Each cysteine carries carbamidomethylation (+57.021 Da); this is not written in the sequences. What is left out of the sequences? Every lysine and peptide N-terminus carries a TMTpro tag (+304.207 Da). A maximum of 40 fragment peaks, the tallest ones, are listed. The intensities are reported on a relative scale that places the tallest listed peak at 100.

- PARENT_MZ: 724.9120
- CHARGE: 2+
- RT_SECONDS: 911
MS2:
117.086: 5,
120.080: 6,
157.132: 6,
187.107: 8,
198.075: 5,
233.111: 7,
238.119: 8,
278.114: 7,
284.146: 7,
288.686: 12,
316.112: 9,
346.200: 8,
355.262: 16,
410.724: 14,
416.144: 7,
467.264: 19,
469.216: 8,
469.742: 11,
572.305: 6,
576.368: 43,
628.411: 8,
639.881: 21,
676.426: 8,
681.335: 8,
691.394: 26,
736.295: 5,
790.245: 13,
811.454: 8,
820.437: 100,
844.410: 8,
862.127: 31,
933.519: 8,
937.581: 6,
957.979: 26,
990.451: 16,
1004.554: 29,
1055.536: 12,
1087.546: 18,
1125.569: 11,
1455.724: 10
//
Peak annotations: 233.111 y2 +DV | 576.368 b3 +SLA | 691.394 b4 +D | 820.437 b5 +E | 933.519 b6 +L | 1004.554 b7 +A | 316.112 internal ADE
Top candidate: SLADELALVDV
Estimated confidence: 0.99
Not ruled out: none
Theoretical neutral mass: 1447.8095 Da; Explained intensity: 38%; Bonds covered: 6 of 10; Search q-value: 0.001; Termini: one end was not made by the enzyme

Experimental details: Taxon: Homo sapiens. Sample conditions: run type: fraction series; material: spinal cord tissue; extract: high-pH reversed-phase peptide fraction; fraction: 57. The peptides come from proteins digested with trypsin. Instrument: Orbitrap Astral; fragmentation: HCD.